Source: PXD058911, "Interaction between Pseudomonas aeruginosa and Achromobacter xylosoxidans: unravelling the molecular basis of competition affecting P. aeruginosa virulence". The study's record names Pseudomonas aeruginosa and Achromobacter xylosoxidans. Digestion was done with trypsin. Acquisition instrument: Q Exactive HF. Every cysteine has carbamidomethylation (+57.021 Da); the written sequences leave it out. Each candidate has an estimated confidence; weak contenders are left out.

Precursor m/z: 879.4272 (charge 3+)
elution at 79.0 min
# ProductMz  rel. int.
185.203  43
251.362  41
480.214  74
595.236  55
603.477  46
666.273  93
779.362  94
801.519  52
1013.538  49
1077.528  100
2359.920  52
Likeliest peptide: EIAQVGSISANSDSSIGQIIADAM(ox)DK
Est. probability: 0.60
Lower-ranked matches: other, probability 0.40
Precursor neutral mass: 2635.260 Da
Ions assigned: 1077.53 is y10, 779.36 is y7, 666.27 is y6, 480.21 is y4, 595.24 is y5